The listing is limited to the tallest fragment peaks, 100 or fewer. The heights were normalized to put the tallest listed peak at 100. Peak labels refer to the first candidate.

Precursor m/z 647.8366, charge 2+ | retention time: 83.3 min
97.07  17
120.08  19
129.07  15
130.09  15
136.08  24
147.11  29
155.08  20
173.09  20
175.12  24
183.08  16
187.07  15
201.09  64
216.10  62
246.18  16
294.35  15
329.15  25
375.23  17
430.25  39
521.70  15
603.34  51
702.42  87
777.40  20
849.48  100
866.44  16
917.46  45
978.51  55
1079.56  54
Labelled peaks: y1 = 175.12; y3 = 375.23; y5 = 603.34; y6 = 702.42; y7 = 849.48; y8 = 978.51; y9 = 1079.56; b2 = 216.10; immonium F = 120.08
Best hit: TNTEFVEVISR
Posterior probability: 99%
Next best: none found
Formula: C56H91N15O20
Calculated mass: 1293.6565 Da
Matched intensity: 52%
Bonds covered: 7 of 10
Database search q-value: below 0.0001
Protein: diaminopimelate epimerase (CHLRE_05g237400v5, A0A2K3DT07)
Location: 235-245
Organism: Chlamydomonas reinhardtii
Observed mass: 1293.659 Da

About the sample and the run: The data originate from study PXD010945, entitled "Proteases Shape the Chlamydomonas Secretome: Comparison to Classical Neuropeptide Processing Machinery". The biological source of the sample is Chlamydomonas reinhardtii. Experimental condition: material: soluble secretome of mating gametes; extract: SDS-PAGE gel slice, tryptic digest. Enzyme used for proteolysis: trypsin. Instrument for these spectra: Orbitrap Fusion.